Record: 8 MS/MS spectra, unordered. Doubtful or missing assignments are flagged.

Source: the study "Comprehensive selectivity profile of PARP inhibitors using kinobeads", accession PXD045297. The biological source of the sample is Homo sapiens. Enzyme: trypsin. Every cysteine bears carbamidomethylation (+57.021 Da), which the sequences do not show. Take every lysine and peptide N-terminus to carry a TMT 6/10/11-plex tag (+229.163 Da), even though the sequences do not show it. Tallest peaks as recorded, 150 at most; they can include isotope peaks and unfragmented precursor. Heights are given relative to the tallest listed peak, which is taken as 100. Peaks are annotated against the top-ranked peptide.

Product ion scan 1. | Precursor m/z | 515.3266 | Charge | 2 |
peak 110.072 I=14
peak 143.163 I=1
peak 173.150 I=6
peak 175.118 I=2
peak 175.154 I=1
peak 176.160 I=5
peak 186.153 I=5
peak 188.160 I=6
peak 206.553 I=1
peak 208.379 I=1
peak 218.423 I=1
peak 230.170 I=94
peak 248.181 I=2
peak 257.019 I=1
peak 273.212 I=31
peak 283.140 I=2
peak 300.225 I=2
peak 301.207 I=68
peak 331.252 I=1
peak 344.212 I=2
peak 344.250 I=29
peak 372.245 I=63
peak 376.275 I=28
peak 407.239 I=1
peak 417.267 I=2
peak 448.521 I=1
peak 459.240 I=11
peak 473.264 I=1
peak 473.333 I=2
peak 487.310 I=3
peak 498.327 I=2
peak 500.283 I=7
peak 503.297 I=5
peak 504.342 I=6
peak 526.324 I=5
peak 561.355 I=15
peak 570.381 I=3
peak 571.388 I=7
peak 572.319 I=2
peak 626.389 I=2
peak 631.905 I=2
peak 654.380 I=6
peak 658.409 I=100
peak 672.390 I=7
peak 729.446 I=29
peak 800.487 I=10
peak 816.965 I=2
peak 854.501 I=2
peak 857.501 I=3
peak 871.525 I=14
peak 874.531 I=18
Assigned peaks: 376.275 (y1 +K) | 658.409 (y5) | 729.446 (y6 +A) | 301.207 (b1 +A) | 372.245 (b2 +A) | 526.324 (b4 +GP) | 654.380 (b6 +AG) | 487.310 (y3-NH3) | 273.212 (a1) | 344.250 (a2) | 498.327 (a4) | 283.140 (int(GPAG)) | 230.170 (whole tag)
ID: AAGPAGK
Conf.: 45%
Could also be: AAPGAGK [30%]; another sequence or form [25%]
The peaks leave doubt about the order of one residue pair.

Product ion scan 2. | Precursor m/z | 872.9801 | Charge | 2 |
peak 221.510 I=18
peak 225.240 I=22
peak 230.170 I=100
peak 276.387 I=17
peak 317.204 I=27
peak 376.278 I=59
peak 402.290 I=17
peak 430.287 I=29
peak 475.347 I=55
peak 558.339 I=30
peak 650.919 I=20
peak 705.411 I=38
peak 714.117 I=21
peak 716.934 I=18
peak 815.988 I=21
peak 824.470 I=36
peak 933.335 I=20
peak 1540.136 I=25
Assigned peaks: 376.278 (y1 +K) | 475.347 (y2 +V) | 824.470 (y5 +GYE) | 317.204 (b1 +S) | 430.287 (b2 +I) | 558.339 (b3 +Q) | 705.411 (b4 +F) | 402.290 (a2) | 230.170 (whole tag)
ID: SIQFTDGYEVK
Conf.: 99%
Could also be: none
Modified residues: only the fixed ones
Calculated mass: 1743.9449 Da
Bonds covered: 7 of 10
Protein's organism: Homo sapiens

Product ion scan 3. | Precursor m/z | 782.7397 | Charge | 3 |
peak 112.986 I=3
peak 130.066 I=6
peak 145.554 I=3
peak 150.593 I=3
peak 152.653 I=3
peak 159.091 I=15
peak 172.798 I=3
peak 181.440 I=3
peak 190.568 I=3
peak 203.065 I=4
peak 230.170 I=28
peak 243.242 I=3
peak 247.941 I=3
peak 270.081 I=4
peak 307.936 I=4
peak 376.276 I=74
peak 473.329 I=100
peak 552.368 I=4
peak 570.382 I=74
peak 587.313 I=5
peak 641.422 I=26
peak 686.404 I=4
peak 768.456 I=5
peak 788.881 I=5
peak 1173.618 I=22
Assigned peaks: 376.276 (y1 +K) | 473.329 (y2 +P) | 570.382 (y3 +P) | 641.422 (y4 +A) | 1173.618 (b8) | 587.313 (b8 2+) | 788.881 (b13 2+) | 552.368 (y3-H2O) | 768.456 (b5-NH3) | 203.065 (int(DS)) | 159.091 (imm. W) | 230.170 (whole tag)
ID: RQATVSWDSGGSDEAPPK
Conf.: 90%
Could also be: none
Modified residues: only the fixed ones
Calculated mass: 2345.2017 Da
Bonds covered: 6 of 17
Protein's organism: Homo sapiens

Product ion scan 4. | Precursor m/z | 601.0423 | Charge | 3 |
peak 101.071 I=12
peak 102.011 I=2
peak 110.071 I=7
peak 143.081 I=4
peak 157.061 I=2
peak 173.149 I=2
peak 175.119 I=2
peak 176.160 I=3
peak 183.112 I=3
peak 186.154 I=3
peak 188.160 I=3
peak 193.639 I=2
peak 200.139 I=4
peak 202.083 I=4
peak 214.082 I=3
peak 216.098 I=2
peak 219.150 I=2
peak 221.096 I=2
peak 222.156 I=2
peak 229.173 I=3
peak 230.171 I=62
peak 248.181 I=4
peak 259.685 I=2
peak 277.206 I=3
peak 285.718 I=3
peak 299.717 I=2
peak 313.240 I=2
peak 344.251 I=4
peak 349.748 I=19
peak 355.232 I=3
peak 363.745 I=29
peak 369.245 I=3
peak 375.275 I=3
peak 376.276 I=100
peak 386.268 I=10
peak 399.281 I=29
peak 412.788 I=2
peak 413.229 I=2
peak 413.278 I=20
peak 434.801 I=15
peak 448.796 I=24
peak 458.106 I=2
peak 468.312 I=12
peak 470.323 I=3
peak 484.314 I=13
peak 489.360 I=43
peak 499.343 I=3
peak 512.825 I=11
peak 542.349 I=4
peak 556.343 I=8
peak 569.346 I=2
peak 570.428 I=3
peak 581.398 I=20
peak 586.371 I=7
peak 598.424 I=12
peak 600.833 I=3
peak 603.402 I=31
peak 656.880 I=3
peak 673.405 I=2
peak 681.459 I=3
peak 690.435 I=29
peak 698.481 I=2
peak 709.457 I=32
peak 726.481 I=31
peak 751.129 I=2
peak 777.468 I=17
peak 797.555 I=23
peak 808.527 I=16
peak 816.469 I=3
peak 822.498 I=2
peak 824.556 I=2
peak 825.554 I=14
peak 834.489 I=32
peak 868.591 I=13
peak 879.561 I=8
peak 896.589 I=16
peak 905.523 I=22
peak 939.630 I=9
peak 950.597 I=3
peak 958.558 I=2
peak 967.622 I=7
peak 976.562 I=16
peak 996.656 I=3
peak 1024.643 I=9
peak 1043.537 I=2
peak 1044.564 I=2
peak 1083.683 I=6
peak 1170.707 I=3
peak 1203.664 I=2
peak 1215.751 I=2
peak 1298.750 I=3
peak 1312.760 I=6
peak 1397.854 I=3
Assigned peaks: 376.276 (y1 +K) | 489.360 (y2 +L) | 603.402 (y3 +N) | 690.435 (y4 +S) | 777.468 (y5 +S) | 834.489 (y6 +G) | 905.523 (y7 +A) | 976.562 (y8 +A) | 386.268 (b1 +R) | 193.639 (b1 2+) | 598.424 (b3 +VI) | 299.717 (b3 2+) | 726.481 (b4 +Q) | 363.745 (b4 2+) | 825.554 (b5 +V) | 413.278 (b5 2+) | 896.589 (b6 +A) | 448.796 (b6 2+) | 967.622 (b7 +A) | 484.314 (b7 2+) | 1024.643 (b8 +G) | 512.825 (b8 2+) | 556.343 (b9 2+ +S) | 1312.760 (b11 +SN) | 656.880 (b11 2+) | 586.371 (y3-NH3) | 673.405 (y4-NH3) | 816.469 (y6-H2O) | 958.558 (y8-H2O) | 1298.750 (y11-H2O) | 468.312 (b2-NH3) | 581.398 (b3-NH3) | 709.457 (b4-NH3) | 355.232 (b4-NH3 2+) | 808.527 (b5-NH3) | 879.561 (b6-NH3) | 950.597 (b7-NH3) | 570.428 (a3) | 797.555 (a5) | 868.591 (a6) | 939.630 (a7) | 996.656 (a8) | 143.081 (int(AA)) | 202.083 (int(SN)) | 216.098 (int(AGS)) | 101.071 (imm. Q) | 230.171 (whole tag)
ID: RVIQVAAGSSNLK
Conf.: 99%
Could also be: none
Modified residues: only the fixed ones
Calculated mass: 1800.0987 Da
Bonds covered: 11 of 12
Protein's organism: Homo sapiens

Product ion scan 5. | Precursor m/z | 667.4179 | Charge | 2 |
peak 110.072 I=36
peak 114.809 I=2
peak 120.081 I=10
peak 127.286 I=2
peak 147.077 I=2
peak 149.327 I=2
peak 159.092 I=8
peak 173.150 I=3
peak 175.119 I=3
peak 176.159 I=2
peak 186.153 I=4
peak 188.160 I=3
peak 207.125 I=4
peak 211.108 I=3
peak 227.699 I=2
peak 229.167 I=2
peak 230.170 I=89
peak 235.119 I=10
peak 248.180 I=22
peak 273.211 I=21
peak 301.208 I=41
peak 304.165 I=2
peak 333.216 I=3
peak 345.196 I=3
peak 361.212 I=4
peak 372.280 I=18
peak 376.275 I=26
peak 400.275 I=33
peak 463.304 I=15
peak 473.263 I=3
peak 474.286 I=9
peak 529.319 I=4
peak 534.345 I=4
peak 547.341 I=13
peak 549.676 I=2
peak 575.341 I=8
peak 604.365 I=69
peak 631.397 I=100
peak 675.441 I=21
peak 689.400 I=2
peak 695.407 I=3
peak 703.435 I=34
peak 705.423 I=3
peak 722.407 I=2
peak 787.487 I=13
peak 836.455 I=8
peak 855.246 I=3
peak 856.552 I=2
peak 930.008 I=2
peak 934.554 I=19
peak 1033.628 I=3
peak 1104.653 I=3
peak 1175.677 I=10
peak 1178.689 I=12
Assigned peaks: 376.275 (y1 +K) | 463.304 (y2 +S) | 534.345 (y3 +A) | 631.397 (y4 +P) | 787.487 (y6 +GV) | 934.554 (y7 +F) | 1033.628 (y8 +V) | 301.208 (b1 +A) | 400.275 (b2 +V) | 547.341 (b3 +F) | 604.365 (b4 +G) | 703.435 (b5 +V) | 273.211 (a1) | 372.280 (a2) | 675.441 (a5) | 304.165 (int(VFG)) | 120.081 (imm. F) | 230.170 (whole tag)
ID: AVFGVPASK
Conf.: 99%
Could also be: none
Modified residues: only the fixed ones
Calculated mass: 1332.8171 Da
Bonds covered: 8 of 8
Protein's organism: Homo sapiens

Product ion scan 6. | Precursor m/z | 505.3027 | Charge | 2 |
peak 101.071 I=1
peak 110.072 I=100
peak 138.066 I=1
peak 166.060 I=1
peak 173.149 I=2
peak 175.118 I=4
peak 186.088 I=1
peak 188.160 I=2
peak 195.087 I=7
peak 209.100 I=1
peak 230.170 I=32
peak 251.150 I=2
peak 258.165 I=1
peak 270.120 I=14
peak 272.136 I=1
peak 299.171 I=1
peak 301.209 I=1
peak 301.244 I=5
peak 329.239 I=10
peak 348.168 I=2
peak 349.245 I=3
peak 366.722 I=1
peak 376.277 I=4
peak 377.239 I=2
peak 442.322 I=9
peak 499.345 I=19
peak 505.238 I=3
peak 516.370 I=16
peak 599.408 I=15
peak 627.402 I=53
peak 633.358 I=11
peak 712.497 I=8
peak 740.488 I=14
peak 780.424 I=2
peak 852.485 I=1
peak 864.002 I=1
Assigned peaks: 270.120 (y3 +HGG) | 329.239 (b1 +V) | 442.322 (b2 +L) | 499.345 (b3 +G) | 627.402 (b4 +Q) | 740.488 (b5 +L) | 301.244 (a1) | 599.408 (a4) | 712.497 (a5) | 186.088 (int(GQ)) | 195.087 (int(HG)) | 251.150 (int(LH)) | 299.171 (int(LGQ)) | 101.071 (imm. Q) | 110.072 (imm. H) | 230.170 (whole tag)
ID: VLGQLHGG
Conf.: 95%
Could also be: none
Modified residues: only the fixed ones
Calculated mass: 1008.5919 Da
Bonds covered: 5 of 7

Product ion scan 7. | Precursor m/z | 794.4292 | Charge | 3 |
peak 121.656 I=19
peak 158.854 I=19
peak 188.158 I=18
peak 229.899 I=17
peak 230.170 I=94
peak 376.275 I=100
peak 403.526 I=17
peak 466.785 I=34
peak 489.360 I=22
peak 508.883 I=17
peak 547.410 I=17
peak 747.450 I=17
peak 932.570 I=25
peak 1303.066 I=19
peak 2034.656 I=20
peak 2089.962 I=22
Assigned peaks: 376.275 (y1 +K) | 489.360 (y2 +I) | 747.450 (y4 +EE) | 932.570 (b4) | 466.785 (b4 2+) | 230.170 (whole tag)
ID: KVMDVTEDEEEEIK
Conf.: 90%
Could also be: none
Modified residues: only the fixed ones
Calculated mass: 2380.2652 Da
Bonds covered: 4 of 13

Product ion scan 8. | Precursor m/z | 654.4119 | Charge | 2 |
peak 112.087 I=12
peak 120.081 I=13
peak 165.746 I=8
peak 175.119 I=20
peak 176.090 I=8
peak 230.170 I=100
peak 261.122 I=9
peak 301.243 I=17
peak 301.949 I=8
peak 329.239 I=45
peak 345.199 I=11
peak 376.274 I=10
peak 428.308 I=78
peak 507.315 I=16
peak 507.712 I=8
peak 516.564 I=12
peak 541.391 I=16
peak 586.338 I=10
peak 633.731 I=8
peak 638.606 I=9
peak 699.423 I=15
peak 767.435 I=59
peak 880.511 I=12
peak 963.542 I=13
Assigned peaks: 376.274 (y1 +K) | 507.315 (y2 +M) | 767.435 (y4 +PY) | 880.511 (y5 +L) | 329.239 (b1 +V) | 428.308 (b2 +V) | 541.391 (b3 +L) | 301.243 (a1) | 261.122 (int(PY)) | 230.170 (whole tag)
ID: VVLPYMK
Conf.: 98%
Could also be: none
Modified residues: only the fixed ones
Calculated mass: 1306.8089 Da
Bonds covered: 5 of 6
Protein's organism: Homo sapiens